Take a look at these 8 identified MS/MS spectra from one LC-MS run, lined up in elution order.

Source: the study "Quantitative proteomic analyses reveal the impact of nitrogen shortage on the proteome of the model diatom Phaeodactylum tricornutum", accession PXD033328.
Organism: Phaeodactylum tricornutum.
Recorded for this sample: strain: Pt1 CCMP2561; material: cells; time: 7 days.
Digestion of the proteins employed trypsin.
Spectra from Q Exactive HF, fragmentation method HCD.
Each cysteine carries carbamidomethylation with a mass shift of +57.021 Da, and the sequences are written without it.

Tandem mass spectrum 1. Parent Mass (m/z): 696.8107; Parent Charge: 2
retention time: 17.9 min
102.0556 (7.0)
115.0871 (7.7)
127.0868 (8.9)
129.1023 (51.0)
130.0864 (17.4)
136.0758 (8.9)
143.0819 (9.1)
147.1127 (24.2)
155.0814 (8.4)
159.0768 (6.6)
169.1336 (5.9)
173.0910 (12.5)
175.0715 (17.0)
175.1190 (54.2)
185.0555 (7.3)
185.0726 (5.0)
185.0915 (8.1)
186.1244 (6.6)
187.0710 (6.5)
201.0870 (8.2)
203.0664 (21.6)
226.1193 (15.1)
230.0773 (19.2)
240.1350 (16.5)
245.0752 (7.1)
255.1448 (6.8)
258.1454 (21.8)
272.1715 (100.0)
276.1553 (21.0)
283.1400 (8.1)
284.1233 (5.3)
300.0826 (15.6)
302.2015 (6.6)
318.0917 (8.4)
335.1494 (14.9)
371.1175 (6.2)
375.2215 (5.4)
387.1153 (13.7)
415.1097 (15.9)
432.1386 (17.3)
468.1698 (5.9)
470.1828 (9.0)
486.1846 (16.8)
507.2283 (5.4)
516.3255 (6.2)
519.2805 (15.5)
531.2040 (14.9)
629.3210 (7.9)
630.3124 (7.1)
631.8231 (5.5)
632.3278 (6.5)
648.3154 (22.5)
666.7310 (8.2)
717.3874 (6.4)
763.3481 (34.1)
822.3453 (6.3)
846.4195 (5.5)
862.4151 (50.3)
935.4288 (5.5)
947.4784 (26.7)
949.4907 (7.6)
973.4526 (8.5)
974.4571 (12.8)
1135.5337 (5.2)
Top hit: DSDNVVDEGSVEK [0.99]
Precursor error: +1.2 ppm
From protein: Exocyst complex subunit EXOC6/Sec15 C-terminal domain-containing protein (PHATRDRAFT_42858, B7FPT6)
Residues: 816-828
Labelled peaks:
102.0556 (7.0) imm(E)
115.0871 (7.7) n/a
127.0868 (8.9) n/a
129.1023 (51.0) y(1)-H2O
130.0864 (17.4) y(1)-NH3
136.0758 (8.9) n/a
143.0819 (9.1) n/a
147.1127 (24.2) y(1)
155.0814 (8.4) n/a
159.0768 (6.6) n/a
169.1336 (5.9) n/a
173.0910 (12.5) n/a
175.0715 (17.0) a(2)
175.1190 (54.2) n/a
185.0555 (7.3) b(2)-H2O
185.0726 (5.0) n/a
185.0915 (8.1) n/a
186.1244 (6.6) n/a
187.0710 (6.5) n/a
201.0870 (8.2) n/a
203.0664 (21.6) b(2)
226.1193 (15.1) n/a
230.0773 (19.2) n/a
240.1350 (16.5) n/a
245.0752 (7.1) n/a
255.1448 (6.8) n/a
258.1454 (21.8) y(2)-H2O
272.1715 (100.0) n/a
276.1553 (21.0) y(2)
283.1400 (8.1) n/a
284.1233 (5.3) n/a
300.0826 (15.6) b(3)-H2O
302.2015 (6.6) n/a
318.0917 (8.4) b(3)
335.1494 (14.9) n/a
371.1175 (6.2) n/a
375.2215 (5.4) y(3)
387.1153 (13.7) n/a
415.1097 (15.9) b(4)-NH3
432.1386 (17.3) b(4)
468.1698 (5.9) n/a
470.1828 (9.0) n/a
486.1846 (16.8) n/a
507.2283 (5.4) n/a
516.3255 (6.2) n/a
519.2805 (15.5) y(5)
531.2040 (14.9) b(5)
629.3210 (7.9) n/a
630.3124 (7.1) y(6)-H2O
631.8231 (5.5) n/a
632.3278 (6.5) n/a
648.3154 (22.5) y(6)
666.7310 (8.2) n/a
717.3874 (6.4) n/a
763.3481 (34.1) y(7)
822.3453 (6.3) n/a
846.4195 (5.5) n/a
862.4151 (50.3) y(8)
935.4288 (5.5) n/a
947.4784 (26.7) n/a
949.4907 (7.6) n/a
973.4526 (8.5) n/a
974.4571 (12.8) n/a
1135.5337 (5.2) n/a

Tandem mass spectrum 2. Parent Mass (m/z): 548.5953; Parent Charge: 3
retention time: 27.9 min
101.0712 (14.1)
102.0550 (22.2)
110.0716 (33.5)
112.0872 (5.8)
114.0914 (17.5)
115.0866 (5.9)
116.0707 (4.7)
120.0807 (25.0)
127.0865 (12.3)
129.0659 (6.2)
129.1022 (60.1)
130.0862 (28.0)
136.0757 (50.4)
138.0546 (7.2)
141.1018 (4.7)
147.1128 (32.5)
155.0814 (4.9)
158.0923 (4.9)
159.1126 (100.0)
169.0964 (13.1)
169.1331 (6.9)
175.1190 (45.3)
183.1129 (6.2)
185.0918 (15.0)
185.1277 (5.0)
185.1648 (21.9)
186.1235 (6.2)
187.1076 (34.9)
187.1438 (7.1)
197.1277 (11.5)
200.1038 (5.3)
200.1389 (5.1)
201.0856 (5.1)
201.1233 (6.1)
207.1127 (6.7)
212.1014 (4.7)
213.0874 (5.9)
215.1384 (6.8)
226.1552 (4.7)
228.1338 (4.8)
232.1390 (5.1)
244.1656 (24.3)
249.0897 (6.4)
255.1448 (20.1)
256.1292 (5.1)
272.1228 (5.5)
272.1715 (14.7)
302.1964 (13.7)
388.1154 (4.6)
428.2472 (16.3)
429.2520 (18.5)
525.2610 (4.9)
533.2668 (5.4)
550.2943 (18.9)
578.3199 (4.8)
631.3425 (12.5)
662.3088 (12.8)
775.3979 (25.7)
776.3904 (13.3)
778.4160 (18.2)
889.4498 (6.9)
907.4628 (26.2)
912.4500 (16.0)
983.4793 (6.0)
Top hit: M[Oxidation]EAEAIAHLETQER [0.90]
Precursor error: +1.2 ppm
From protein: Rhodanese domain-containing protein (PHATRDRAFT_47159, B7G2P5)
Residues: 1098-1111
Labelled peaks:
101.0712 (14.1) imm(Q)
102.0550 (22.2) imm(E)
110.0716 (33.5) imm(H)
112.0872 (5.8) imm(R-NH3)
114.0914 (17.5) n/a
115.0866 (5.9) n/a
116.0707 (4.7) n/a
120.0807 (25.0) n/a
127.0865 (12.3) n/a
129.0659 (6.2) n/a
129.1022 (60.1) n/a
130.0862 (28.0) n/a
136.0757 (50.4) n/a
138.0546 (7.2) n/a
141.1018 (4.7) n/a
147.1128 (32.5) n/a
155.0814 (4.9) n/a
158.0923 (4.9) y(1)-NH3
159.1126 (100.0) n/a
169.0964 (13.1) n/a
169.1331 (6.9) n/a
175.1190 (45.3) y(1)
183.1129 (6.2) n/a
185.0918 (15.0) n/a
185.1277 (5.0) n/a
185.1648 (21.9) n/a
186.1235 (6.2) n/a
187.1076 (34.9) n/a
187.1438 (7.1) n/a
197.1277 (11.5) n/a
200.1038 (5.3) n/a
200.1389 (5.1) n/a
201.0856 (5.1) n/a
201.1233 (6.1) n/a
207.1127 (6.7) n/a
212.1014 (4.7) n/a
213.0874 (5.9) b(2)-CH4SO
215.1384 (6.8) n/a
226.1552 (4.7) n/a
228.1338 (4.8) n/a
232.1390 (5.1) n/a
244.1656 (24.3) n/a
249.0897 (6.4) a(2)
255.1448 (20.1) n/a
256.1292 (5.1) n/a
272.1228 (5.5) n/a
272.1715 (14.7) n/a
302.1964 (13.7) n/a
388.1154 (4.6) n/a
428.2472 (16.3) n/a
429.2520 (18.5) n/a
525.2610 (4.9) n/a
533.2668 (5.4) y(4)
550.2943 (18.9) n/a
578.3199 (4.8) n/a
631.3425 (12.5) n/a
662.3088 (12.8) y(5)
775.3979 (25.7) y(6)
776.3904 (13.3) n/a
778.4160 (18.2) n/a
889.4498 (6.9) n/a
907.4628 (26.2) n/a
912.4500 (16.0) y(7)
983.4793 (6.0) y(8)

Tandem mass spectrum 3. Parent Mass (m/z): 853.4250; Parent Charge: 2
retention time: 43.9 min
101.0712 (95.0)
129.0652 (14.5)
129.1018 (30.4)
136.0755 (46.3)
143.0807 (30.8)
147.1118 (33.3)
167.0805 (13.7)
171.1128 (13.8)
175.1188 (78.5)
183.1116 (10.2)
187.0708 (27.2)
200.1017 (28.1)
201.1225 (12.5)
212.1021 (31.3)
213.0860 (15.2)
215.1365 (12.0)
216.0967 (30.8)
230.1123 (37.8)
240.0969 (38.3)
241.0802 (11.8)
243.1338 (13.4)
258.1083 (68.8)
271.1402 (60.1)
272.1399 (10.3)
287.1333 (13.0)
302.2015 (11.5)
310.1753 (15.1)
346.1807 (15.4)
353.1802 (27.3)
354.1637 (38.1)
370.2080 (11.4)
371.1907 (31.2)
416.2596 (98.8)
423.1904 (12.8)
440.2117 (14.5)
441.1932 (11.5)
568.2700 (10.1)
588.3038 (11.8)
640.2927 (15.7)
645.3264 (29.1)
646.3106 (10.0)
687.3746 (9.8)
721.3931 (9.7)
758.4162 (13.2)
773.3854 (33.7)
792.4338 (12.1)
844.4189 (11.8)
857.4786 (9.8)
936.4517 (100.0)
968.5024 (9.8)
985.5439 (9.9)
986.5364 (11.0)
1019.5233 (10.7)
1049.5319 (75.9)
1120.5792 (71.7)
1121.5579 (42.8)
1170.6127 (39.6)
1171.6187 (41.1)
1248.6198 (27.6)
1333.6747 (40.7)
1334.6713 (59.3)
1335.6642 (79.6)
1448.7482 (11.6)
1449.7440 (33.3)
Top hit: QELSQALYQNDAAVR [0.99]
Precursor error: -4.5 ppm
From protein: Pre-mRNA-processing factor 19 (PTTT1_LOCUS17668, A0A8J9S4K9)
Residues: 112-126
Labelled peaks:
101.0712 (95.0) a(1)
129.0652 (14.5) n/a
129.1018 (30.4) n/a
136.0755 (46.3) imm(Y)
143.0807 (30.8) n/a
147.1118 (33.3) n/a
167.0805 (13.7) n/a
171.1128 (13.8) int(AV)
175.1188 (78.5) y(1)
183.1116 (10.2) int(LS-H2O)
187.0708 (27.2) int(DA)
200.1017 (28.1) int(QA)
201.1225 (12.5) int(LS)
212.1021 (31.3) n/a
213.0860 (15.2) n/a
215.1365 (12.0) int(EL-CO)
216.0967 (30.8) int(SQ)
230.1123 (37.8) a(2)
240.0969 (38.3) b(2)-H2O
241.0802 (11.8) b(2)-NH3
243.1338 (13.4) int(EL)
258.1083 (68.8) b(2)
271.1402 (60.1) n/a
272.1399 (10.3) n/a
287.1333 (13.0) int(SQA)
302.2015 (11.5) n/a
310.1753 (15.1) n/a
346.1807 (15.4) n/a
353.1802 (27.3) b(3)-H2O
354.1637 (38.1) b(3)-NH3
370.2080 (11.4) n/a
371.1907 (31.2) b(3)
416.2596 (98.8) y(4)
423.1904 (12.8) n/a
440.2117 (14.5) b(4)-H2O
441.1932 (11.5) b(4)-NH3
568.2700 (10.1) b(5)-H2O
588.3038 (11.8) n/a
640.2927 (15.7) b(6)-NH3
645.3264 (29.1) y(6)
646.3106 (10.0) n/a
687.3746 (9.8) n/a
721.3931 (9.7) n/a
758.4162 (13.2) n/a
773.3854 (33.7) y(7)
792.4338 (12.1) n/a
844.4189 (11.8) p-H2O++
857.4786 (9.8) n/a
936.4517 (100.0) y(8)
968.5024 (9.8) n/a
985.5439 (9.9) n/a
986.5364 (11.0) n/a
1019.5233 (10.7) n/a
1049.5319 (75.9) y(9)
1120.5792 (71.7) y(10)
1121.5579 (42.8) n/a
1170.6127 (39.6) n/a
1171.6187 (41.1) n/a
1248.6198 (27.6) y(11)
1333.6747 (40.7) n/a
1334.6713 (59.3) n/a
1335.6642 (79.6) y(12)
1448.7482 (11.6) y(13)
1449.7440 (33.3) n/a
Apparently also in the isolation window: AAQVYGQQVAVIEGNR (2+, m/z 851.95): b(2) 143.08, b(3) 271.14, y(3) 346.18, b(4) 370.21, y(5) 588.30, y(6) 687.37, y(7) 758.42, y(8) 857.48, y(9) 985.54, y(11) 1170.61, y(12) 1333.67

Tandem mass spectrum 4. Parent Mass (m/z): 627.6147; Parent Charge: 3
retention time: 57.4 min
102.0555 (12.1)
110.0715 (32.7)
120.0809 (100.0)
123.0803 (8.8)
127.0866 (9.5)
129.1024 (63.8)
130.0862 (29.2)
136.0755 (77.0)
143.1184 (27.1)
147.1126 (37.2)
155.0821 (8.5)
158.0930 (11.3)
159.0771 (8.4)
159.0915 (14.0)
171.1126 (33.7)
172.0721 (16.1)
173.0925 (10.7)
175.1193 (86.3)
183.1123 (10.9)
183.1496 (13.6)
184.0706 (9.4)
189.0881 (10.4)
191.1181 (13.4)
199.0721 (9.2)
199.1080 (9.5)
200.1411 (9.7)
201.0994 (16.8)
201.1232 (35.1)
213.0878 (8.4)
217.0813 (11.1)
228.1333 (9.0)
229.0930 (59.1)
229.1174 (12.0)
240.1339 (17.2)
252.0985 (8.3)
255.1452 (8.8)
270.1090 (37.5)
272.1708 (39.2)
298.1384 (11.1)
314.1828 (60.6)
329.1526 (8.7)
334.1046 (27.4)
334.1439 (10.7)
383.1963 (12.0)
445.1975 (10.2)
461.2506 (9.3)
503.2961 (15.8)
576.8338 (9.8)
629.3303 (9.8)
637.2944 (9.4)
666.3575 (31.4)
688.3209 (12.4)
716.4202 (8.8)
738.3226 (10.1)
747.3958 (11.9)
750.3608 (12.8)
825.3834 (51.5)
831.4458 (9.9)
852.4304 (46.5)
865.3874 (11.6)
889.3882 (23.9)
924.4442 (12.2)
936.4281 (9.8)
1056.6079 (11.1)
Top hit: GGGGIFADM[Oxidation]AVHDLDM[Oxidation]SR [0.90]
Precursor error: +1.6 ppm
From protein: Myo-inositol 2-dehydrogenase putative (PHATR_3639, B5Y3B2)
Residues: 174-191
Labelled peaks:
102.0555 (12.1) n/a
110.0715 (32.7) imm(H)
120.0809 (100.0) imm(F)
123.0803 (8.8) n/a
127.0866 (9.5) n/a
129.1024 (63.8) n/a
130.0862 (29.2) n/a
136.0755 (77.0) n/a
143.1184 (27.1) n/a
147.1126 (37.2) n/a
155.0821 (8.5) n/a
158.0930 (11.3) y(1)-NH3
159.0771 (8.4) n/a
159.0915 (14.0) n/a
171.1126 (33.7) n/a
172.0721 (16.1) b(3)
173.0925 (10.7) n/a
175.1193 (86.3) y(1)
183.1123 (10.9) n/a
183.1496 (13.6) n/a
184.0706 (9.4) n/a
189.0881 (10.4) n/a
191.1181 (13.4) n/a
199.0721 (9.2) n/a
199.1080 (9.5) n/a
200.1411 (9.7) n/a
201.0994 (16.8) a(4)
201.1232 (35.1) n/a
213.0878 (8.4) n/a
217.0813 (11.1) n/a
228.1333 (9.0) int(GGI)
229.0930 (59.1) b(4)
229.1174 (12.0) n/a
240.1339 (17.2) n/a
252.0985 (8.3) n/a
255.1452 (8.8) n/a
270.1090 (37.5) n/a
272.1708 (39.2) n/a
298.1384 (11.1) n/a
314.1828 (60.6) n/a
329.1526 (8.7) n/a
334.1046 (27.4) int(ADM[Oxidation])
334.1439 (10.7) n/a
383.1963 (12.0) n/a
445.1975 (10.2) y(7)++
461.2506 (9.3) n/a
503.2961 (15.8) n/a
576.8338 (9.8) n/a
629.3303 (9.8) n/a
637.2944 (9.4) y(5)
666.3575 (31.4) n/a
688.3209 (12.4) n/a
716.4202 (8.8) n/a
738.3226 (10.1) n/a
747.3958 (11.9) n/a
750.3608 (12.8) n/a
825.3834 (51.5) y(7)-CH4SO
831.4458 (9.9) n/a
852.4304 (46.5) n/a
865.3874 (11.6) n/a
889.3882 (23.9) y(7)
924.4442 (12.2) n/a
936.4281 (9.8) n/a
1056.6079 (11.1) n/a

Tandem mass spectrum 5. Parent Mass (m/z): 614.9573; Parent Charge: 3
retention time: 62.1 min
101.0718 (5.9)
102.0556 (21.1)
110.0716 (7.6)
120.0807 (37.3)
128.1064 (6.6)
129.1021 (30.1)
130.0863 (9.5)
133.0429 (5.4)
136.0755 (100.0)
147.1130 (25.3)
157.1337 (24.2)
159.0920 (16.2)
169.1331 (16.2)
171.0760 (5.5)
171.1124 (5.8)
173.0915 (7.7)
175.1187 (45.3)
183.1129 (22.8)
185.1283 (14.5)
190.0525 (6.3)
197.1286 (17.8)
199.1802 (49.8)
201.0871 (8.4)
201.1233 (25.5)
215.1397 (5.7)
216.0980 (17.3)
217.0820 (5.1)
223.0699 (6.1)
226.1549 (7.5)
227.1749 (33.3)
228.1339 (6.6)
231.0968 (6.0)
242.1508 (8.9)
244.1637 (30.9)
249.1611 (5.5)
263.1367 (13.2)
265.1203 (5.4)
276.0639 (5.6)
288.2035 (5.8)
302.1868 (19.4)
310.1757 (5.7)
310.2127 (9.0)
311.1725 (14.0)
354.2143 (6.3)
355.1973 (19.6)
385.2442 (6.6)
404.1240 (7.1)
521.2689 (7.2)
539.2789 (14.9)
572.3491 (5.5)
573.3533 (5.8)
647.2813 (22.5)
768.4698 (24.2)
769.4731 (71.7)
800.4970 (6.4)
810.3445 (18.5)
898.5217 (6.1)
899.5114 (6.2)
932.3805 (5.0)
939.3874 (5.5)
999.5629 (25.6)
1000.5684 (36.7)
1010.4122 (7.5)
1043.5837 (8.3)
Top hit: EVLNTYIAEYCDQPK [0.90]
Precursor error: -0.3 ppm
From protein: ATP-dependent Clp protease proteolytic subunit (PTTT1_LOCUS34714, A0A8J9X4G3)
Residues: 81-95
Labelled peaks:
101.0718 (5.9) imm(Q)
102.0556 (21.1) a(1)
110.0716 (7.6) n/a
120.0807 (37.3) n/a
128.1064 (6.6) n/a
129.1021 (30.1) y(1)-H2O
130.0863 (9.5) y(1)-NH3
133.0429 (5.4) imm(C(cam))
136.0755 (100.0) imm(Y)
147.1130 (25.3) y(1)
157.1337 (24.2) n/a
159.0920 (16.2) n/a
169.1331 (16.2) n/a
171.0760 (5.5) n/a
171.1124 (5.8) n/a
173.0915 (7.7) n/a
175.1187 (45.3) n/a
183.1129 (22.8) n/a
185.1283 (14.5) n/a
190.0525 (6.3) n/a
197.1286 (17.8) n/a
199.1802 (49.8) n/a
201.0871 (8.4) n/a
201.1233 (25.5) a(2)
215.1397 (5.7) n/a
216.0980 (17.3) n/a
217.0820 (5.1) n/a
223.0699 (6.1) n/a
226.1549 (7.5) y(2)-H2O
227.1749 (33.3) n/a
228.1339 (6.6) n/a
231.0968 (6.0) n/a
242.1508 (8.9) n/a
244.1637 (30.9) y(2)
249.1611 (5.5) n/a
263.1367 (13.2) n/a
265.1203 (5.4) n/a
276.0639 (5.6) n/a
288.2035 (5.8) n/a
302.1868 (19.4) n/a
310.1757 (5.7) n/a
310.2127 (9.0) n/a
311.1725 (14.0) n/a
354.2143 (6.3) y(3)-H2O
355.1973 (19.6) y(3)-NH3
385.2442 (6.6) n/a
404.1240 (7.1) int(CDQ)
521.2689 (7.2) n/a
539.2789 (14.9) b(5)-H2O
572.3491 (5.5) n/a
573.3533 (5.8) n/a
647.2813 (22.5) y(5)
768.4698 (24.2) n/a
769.4731 (71.7) n/a
800.4970 (6.4) n/a
810.3445 (18.5) y(6)
898.5217 (6.1) n/a
899.5114 (6.2) n/a
932.3805 (5.0) n/a
939.3874 (5.5) y(7)
999.5629 (25.6) n/a
1000.5684 (36.7) n/a
1010.4122 (7.5) n/a
1043.5837 (8.3) n/a

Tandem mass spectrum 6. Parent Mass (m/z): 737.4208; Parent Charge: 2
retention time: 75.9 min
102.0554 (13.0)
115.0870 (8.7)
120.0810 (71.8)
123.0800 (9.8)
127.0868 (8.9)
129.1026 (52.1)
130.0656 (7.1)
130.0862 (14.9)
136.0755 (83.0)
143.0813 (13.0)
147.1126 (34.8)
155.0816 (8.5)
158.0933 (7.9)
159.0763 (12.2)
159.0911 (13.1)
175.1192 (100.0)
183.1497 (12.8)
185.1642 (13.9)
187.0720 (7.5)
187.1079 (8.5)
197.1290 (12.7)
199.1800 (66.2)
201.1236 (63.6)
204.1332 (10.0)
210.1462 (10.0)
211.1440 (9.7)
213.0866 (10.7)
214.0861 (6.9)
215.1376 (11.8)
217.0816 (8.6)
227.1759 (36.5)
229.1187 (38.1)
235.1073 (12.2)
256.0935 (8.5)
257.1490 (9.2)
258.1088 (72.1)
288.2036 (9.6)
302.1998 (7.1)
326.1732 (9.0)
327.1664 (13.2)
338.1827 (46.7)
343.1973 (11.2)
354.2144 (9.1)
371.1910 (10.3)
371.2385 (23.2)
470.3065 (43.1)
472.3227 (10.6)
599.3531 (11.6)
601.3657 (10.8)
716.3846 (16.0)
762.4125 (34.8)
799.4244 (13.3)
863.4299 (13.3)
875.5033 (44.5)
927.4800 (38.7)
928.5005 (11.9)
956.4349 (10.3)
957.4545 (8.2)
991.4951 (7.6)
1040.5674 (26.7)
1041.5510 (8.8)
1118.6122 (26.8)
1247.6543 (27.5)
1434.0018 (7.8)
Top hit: LLESGVLYEVPVR [0.99]
Precursor error: +2.1 ppm
From protein: Uncharacterized protein (PTTT1_LOCUS23347, A0A8J9S5D5)
Residues: 65-77
Labelled peaks:
102.0554 (13.0) imm(E)
115.0870 (8.7) n/a
120.0810 (71.8) n/a
123.0800 (9.8) n/a
127.0868 (8.9) n/a
129.1026 (52.1) n/a
130.0656 (7.1) n/a
130.0862 (14.9) n/a
136.0755 (83.0) imm(Y)
143.0813 (13.0) n/a
147.1126 (34.8) n/a
155.0816 (8.5) n/a
158.0933 (7.9) y(1)-NH3
159.0763 (12.2) n/a
159.0911 (13.1) n/a
175.1192 (100.0) y(1)
183.1497 (12.8) n/a
185.1642 (13.9) n/a
187.0720 (7.5) n/a
187.1079 (8.5) n/a
197.1290 (12.7) n/a
199.1800 (66.2) a(2)
201.1236 (63.6) n/a
204.1332 (10.0) n/a
210.1462 (10.0) n/a
211.1440 (9.7) n/a
213.0866 (10.7) n/a
214.0861 (6.9) n/a
215.1376 (11.8) n/a
217.0816 (8.6) n/a
227.1759 (36.5) b(2)
229.1187 (38.1) n/a
235.1073 (12.2) n/a
256.0935 (8.5) n/a
257.1490 (9.2) n/a
258.1088 (72.1) n/a
288.2036 (9.6) n/a
302.1998 (7.1) n/a
326.1732 (9.0) n/a
327.1664 (13.2) n/a
338.1827 (46.7) n/a
343.1973 (11.2) n/a
354.2144 (9.1) y(3)-NH3
371.1910 (10.3) n/a
371.2385 (23.2) y(3)
470.3065 (43.1) y(4)
472.3227 (10.6) n/a
599.3531 (11.6) y(5)
601.3657 (10.8) n/a
716.3846 (16.0) n/a
762.4125 (34.8) y(6)
799.4244 (13.3) n/a
863.4299 (13.3) n/a
875.5033 (44.5) b(8)
927.4800 (38.7) n/a
928.5005 (11.9) n/a
956.4349 (10.3) n/a
957.4545 (8.2) n/a
991.4951 (7.6) n/a
1040.5674 (26.7) n/a
1041.5510 (8.8) n/a
1118.6122 (26.8) y(10)
1247.6543 (27.5) y(11)
1434.0018 (7.8) n/a
Apparently also in the isolation window: AADLLQM[Oxidation]DEALLR (2+, m/z 737.89): b(2) 143.08, b(3) 258.11, y(2) 288.20, b(4) 371.19, y(4) 472.32, y(5) 601.37, y(7) 863.43

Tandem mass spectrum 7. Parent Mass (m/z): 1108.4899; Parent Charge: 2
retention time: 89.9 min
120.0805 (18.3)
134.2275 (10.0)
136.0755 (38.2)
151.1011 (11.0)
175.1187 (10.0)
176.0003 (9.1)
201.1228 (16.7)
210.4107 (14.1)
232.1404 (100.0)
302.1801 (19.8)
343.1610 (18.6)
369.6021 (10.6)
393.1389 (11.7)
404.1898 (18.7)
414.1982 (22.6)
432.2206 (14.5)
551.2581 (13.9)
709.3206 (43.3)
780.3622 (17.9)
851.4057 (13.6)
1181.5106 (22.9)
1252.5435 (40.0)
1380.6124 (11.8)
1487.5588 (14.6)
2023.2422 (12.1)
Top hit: DLNAM[Oxidation]FQQASNEAASAFGDGR [0.99]
Precursor error: +2.4 ppm
From protein: pyruvate carboxylase (PYC1, B7GBG1)
Residues: 269-289
Labelled peaks:
120.0805 (18.3) imm(F)
134.2275 (10.0) n/a
136.0755 (38.2) n/a
151.1011 (11.0) n/a
175.1187 (10.0) y(1)
176.0003 (9.1) n/a
201.1228 (16.7) a(2)
210.4107 (14.1) n/a
232.1404 (100.0) y(2)
302.1801 (19.8) n/a
343.1610 (18.6) b(3)
369.6021 (10.6) n/a
393.1389 (11.7) n/a
404.1898 (18.7) y(4)
414.1982 (22.6) b(4)
432.2206 (14.5) n/a
551.2581 (13.9) y(5)
709.3206 (43.3) y(7)
780.3622 (17.9) y(8)
851.4057 (13.6) y(9)
1181.5106 (22.9) y(12)
1252.5435 (40.0) y(13)
1380.6124 (11.8) y(14)
1487.5588 (14.6) n/a
2023.2422 (12.1) n/a

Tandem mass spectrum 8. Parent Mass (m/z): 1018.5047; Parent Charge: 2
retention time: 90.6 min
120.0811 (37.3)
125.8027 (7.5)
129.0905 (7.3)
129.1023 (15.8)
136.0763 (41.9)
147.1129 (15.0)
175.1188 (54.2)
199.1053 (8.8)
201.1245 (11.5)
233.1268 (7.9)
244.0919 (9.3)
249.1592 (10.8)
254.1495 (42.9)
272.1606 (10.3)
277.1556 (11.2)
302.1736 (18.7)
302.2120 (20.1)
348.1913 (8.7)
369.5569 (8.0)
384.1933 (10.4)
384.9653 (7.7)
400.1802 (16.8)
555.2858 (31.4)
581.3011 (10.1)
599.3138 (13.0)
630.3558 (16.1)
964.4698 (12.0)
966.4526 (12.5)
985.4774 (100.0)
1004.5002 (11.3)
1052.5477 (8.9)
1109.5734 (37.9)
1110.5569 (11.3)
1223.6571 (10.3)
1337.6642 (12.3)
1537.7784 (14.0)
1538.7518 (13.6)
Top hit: VGDQVEADLGGAFFPATVSR [0.90]
Precursor error: -3.1 ppm
From protein: Bifunctional lysine-specific demethylase and histidyl-hydroxylase (PTTT1_LOCUS7846, A0A8J9SX23)
Residues: 379-398
Labelled peaks:
120.0811 (37.3) imm(F)
125.8027 (7.5) n/a
129.0905 (7.3) n/a
129.1023 (15.8) a(2)
136.0763 (41.9) n/a
147.1129 (15.0) n/a
175.1188 (54.2) y(1)
199.1053 (8.8) n/a
201.1245 (11.5) n/a
233.1268 (7.9) n/a
244.0919 (9.3) n/a
249.1592 (10.8) n/a
254.1495 (42.9) int(ATV-H2O)
272.1606 (10.3) int(ATV)
277.1556 (11.2) n/a
302.1736 (18.7) n/a
302.2120 (20.1) n/a
348.1913 (8.7) n/a
369.5569 (8.0) n/a
384.1933 (10.4) n/a
384.9653 (7.7) n/a
400.1802 (16.8) b(4)
555.2858 (31.4) y(11)++
581.3011 (10.1) n/a
599.3138 (13.0) n/a
630.3558 (16.1) y(6)
964.4698 (12.0) n/a
966.4526 (12.5) b(10)-H2O
985.4774 (100.0) n/a
1004.5002 (11.3) n/a
1052.5477 (8.9) y(10)
1109.5734 (37.9) y(11)
1110.5569 (11.3) n/a
1223.6571 (10.3) n/a
1337.6642 (12.3) y(13)
1537.7784 (14.0) y(15)
1538.7518 (13.6) n/a